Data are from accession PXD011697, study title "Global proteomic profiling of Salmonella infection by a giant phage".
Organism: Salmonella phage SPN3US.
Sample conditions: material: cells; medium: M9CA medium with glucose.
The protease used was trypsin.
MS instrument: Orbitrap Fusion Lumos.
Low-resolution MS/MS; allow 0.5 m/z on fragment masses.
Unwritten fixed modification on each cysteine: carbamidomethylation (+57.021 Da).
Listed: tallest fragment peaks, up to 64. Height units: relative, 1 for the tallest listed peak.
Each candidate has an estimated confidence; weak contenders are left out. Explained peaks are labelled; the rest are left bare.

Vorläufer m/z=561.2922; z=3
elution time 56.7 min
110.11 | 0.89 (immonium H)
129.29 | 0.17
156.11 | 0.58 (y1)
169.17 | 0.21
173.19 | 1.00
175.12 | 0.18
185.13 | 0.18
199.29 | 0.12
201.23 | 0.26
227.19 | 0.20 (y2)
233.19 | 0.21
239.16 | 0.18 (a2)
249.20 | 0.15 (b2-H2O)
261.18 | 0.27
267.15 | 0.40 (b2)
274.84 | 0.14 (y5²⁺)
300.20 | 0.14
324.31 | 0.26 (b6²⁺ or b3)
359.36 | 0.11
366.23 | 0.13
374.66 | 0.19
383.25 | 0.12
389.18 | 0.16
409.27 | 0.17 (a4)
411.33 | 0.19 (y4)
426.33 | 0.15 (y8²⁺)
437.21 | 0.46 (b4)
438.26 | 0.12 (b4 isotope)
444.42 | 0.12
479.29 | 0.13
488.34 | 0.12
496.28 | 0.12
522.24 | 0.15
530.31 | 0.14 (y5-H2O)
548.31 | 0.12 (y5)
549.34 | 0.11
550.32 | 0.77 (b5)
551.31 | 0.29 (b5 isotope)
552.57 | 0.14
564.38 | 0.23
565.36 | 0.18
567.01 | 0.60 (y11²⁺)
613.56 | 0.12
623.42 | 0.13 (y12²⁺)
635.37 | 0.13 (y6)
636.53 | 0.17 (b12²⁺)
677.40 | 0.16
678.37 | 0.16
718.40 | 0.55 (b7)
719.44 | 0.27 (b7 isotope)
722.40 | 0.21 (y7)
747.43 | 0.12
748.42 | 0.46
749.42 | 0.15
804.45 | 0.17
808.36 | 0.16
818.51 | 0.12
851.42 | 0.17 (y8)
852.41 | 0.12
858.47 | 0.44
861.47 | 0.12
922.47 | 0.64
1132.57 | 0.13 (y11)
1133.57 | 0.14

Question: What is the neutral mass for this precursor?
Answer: The m/z less the proton mass (1.00728), all multiplied by 3, is 1680.855 Da.

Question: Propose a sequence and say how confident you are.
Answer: {"HEGIIPALESSHALAH": "99%"}

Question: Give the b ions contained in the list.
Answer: b2, b4, b5, b7 and b12.